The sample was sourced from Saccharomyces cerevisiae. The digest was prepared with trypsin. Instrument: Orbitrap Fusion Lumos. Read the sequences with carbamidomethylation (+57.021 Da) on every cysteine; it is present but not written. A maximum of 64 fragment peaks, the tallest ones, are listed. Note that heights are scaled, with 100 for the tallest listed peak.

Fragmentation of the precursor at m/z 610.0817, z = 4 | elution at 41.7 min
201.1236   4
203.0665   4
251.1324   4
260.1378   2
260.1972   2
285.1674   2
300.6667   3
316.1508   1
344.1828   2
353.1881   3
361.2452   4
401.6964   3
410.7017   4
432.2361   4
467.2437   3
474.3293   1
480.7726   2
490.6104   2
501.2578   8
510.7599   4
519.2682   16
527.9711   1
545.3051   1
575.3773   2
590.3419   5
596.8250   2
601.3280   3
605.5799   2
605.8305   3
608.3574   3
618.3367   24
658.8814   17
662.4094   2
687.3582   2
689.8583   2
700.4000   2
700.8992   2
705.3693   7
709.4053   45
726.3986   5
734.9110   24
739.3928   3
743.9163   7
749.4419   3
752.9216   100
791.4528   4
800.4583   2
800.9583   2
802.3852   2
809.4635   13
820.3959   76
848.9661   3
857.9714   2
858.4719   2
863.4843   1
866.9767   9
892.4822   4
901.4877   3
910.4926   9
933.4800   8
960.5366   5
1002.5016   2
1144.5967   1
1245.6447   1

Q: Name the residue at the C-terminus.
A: Lysine [K].

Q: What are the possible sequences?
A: RQFSVSDLSTTRVPNSSTITLK (prob. 0.99)

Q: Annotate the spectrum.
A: {"201.1236": "int LS", "203.0665": "int SD", "251.1324": "b4-18^2", "260.1378": "b4^2", "260.1972": "y2", "285.1674": "b2", "300.6667": "b5-18^2", "316.1508": "int SDL", "344.1828": "b6-18^2", "353.1881": "b6^2", "361.2452": "y3", "401.6964": "b7-18^2", "410.7017": "b7^2", "432.2361": "b3", "467.2437": "b8^2", "474.3293": "y4", "480.7726": "y9^2", "501.2578": "b4-18", "510.7599": "b9^2", "519.2682": "b4", "575.3773": "y5", "590.3419": "a5", "605.5799": "p-18^4", "605.8305": "p-17^4", "608.3574": "y11^2", "618.3367": "b5", "658.8814": "y12^2", "662.4094": "y6", "687.3582": "b6-18", "689.8583": "b12^2", "700.4000": "y13-18^2", "700.8992": "y13-18^2+i", "705.3693": "b6", "709.4053": "y13^2", "739.3928": "b13^2", "743.9163": "y14-18^2", "749.4419": "y7", "752.9216": "y14^2", "800.4583": "y15-18^2", "800.9583": "y15-18^2+i", "802.3852": "b7-18", "809.4635": "y15^2", "820.3959": "b7", "857.9714": "y16-18^2", "858.4719": "y16-17^2", "863.4843": "y8", "866.9767": "y16^2", "901.4877": "y17-18^2", "910.4926": "y17^2", "933.4800": "b8", "960.5366": "y9", "1002.5016": "b9-18"}

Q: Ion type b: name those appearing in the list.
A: b2, b3, b4, b5, b6, b7, b8, b9, b12 and b13.

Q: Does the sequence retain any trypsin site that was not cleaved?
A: Uncut after R1 and R12; total 2.

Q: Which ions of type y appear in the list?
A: y2, y3, y4, y5, y6, y7, y8, y9, y11, y12, y13, y14, y15, y16 and y17.